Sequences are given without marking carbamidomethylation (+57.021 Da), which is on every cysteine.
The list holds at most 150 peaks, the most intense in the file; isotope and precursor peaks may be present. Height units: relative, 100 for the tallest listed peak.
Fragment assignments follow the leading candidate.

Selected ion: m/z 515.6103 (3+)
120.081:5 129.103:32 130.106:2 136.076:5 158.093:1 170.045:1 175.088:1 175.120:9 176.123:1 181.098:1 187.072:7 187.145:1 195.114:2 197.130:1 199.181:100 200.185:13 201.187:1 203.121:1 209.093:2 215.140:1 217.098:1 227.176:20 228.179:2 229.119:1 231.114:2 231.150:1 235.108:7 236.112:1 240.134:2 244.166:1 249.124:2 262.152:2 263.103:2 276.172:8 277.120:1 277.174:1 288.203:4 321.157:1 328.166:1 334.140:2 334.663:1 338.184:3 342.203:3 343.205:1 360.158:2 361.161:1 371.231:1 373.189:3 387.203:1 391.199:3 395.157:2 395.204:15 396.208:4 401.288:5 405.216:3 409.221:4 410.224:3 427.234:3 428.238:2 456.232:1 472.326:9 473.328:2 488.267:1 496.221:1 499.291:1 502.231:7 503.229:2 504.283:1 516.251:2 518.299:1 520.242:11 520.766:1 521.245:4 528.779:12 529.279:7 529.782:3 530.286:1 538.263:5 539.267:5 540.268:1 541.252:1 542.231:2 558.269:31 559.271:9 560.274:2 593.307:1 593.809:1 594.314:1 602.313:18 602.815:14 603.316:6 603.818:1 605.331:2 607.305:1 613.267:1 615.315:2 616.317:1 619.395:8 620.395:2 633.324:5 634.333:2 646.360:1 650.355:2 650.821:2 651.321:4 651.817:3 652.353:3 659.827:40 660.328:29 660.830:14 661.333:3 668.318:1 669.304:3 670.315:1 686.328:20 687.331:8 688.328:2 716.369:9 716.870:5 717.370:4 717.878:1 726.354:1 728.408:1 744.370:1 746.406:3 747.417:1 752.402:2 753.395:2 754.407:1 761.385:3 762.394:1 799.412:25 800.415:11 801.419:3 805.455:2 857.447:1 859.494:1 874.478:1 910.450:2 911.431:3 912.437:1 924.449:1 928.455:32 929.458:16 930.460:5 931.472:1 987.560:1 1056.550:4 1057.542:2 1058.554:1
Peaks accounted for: y1 (175.120); y2 (338.184); y3 (395.204); y4 (558.269); y5 (686.328); y6 (799.412); y7 (928.455); y8 (1056.550); y8++ (528.779); y9++ (602.313); y10++ (659.827); y11++ (716.369); b2 (227.176); b3 (342.203); b6 (746.406); b7 (859.494); b8 (987.560); y1-NH3 (158.093); y2-NH3 (321.157); y5-NH3 (669.304); y7-H2O (910.450); y7-NH3 (911.431); y9-H2O++ (593.307); y10-H2O++ (650.821); a2 (199.181); int ID (229.119); int DF-CO (235.108); int DF (263.103); int FK (276.172); int KEI (371.231); int FKE-H2O (387.203); int DFK (391.199); int FKE (405.216); int KEIQ (499.291); int IDFK (504.283); int FKEI (518.299); int DFKE (520.242); imm. F (120.081); imm. Y (136.076); y1 iso1 (176.123); a2 iso1 (200.185); a2 iso2 (201.187); b2 iso1 (228.179); int DF-CO iso1 (236.112); int FK iso1 (277.174); b3 iso1 (343.205); y3 iso1 (396.208); int DFKE iso1 (521.245); y8++ iso1 (529.279); y8++ iso2 (529.782); y8++ iso3 (530.286); y4 iso1 (559.271); y4 iso2 (560.274); y9-H2O++ iso1 (593.809); y9-H2O++ iso2 (594.314); y9++ iso1 (602.815); y9++ iso2 (603.316); y9++ iso3 (603.818); y10++ iso1 (660.328); y10++ iso2 (660.830); y10++ iso3 (661.333); y5 iso1 (687.331); y11++ iso1 (716.870); y11++ iso2 (717.370); b6 iso1 (747.417); y6 iso1 (800.415); y6 iso2 (801.419); y7-NH3 iso1 (912.437); y7 iso1 (929.458); y7 iso2 (930.460)
Interpretation: LIDFKEIQYGYR
Assignment confidence: 0.50
Other contenders: IIDFKEIQYGYR [0.50]

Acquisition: The sample analysed here came from Homo sapiens. Proteins were proteolysed with trypsin. Precursor fragmentation: HCD.